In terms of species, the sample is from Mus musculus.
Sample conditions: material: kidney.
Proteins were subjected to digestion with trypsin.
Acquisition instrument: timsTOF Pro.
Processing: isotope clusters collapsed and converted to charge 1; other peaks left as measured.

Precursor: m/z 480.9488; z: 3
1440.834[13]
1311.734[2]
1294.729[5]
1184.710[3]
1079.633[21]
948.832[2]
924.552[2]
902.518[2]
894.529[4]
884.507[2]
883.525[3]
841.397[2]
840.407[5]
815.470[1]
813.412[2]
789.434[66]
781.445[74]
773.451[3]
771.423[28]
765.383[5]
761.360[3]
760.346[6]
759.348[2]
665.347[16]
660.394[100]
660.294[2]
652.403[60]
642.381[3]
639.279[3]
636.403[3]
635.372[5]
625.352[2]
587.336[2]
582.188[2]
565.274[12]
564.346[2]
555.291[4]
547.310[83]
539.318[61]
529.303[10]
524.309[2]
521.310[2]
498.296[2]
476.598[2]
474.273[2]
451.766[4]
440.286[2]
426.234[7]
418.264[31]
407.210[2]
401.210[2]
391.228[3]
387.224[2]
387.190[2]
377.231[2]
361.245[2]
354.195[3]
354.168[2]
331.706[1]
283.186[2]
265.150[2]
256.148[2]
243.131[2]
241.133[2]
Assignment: KEPALLELEGK(+86.04)K (80%) or KEPALLELEGKK(+86.04) (10%)
The site of the modification is ambiguous.
Protein: Adenylyl cyclase-associated protein 1 (Cap1, P40124); Position in protein: 316-327; Organism: Mus musculus
Fragment annotation (best match): 361.245 [y2], 418.264 [y3], 547.310 [y4], 660.394 [y5], 789.434 [y6], 902.518 [y7], 451.766 [y7++], 426.234 [b4], 539.318 [b5], 652.403 [b6], 781.445 [b7], 391.228 [b7++], 894.529 [b8], 1294.729 [b11], 529.303 [y4-H2O], 265.150 [y4-H2O++], 642.381 [y5-H2O], 771.423 [y6-H2O], 884.507 [y7-H2O], 521.310 [b5-H2O], 635.372 [b6-NH3], 1440.834 [prec], 524.309 [internal PALLE]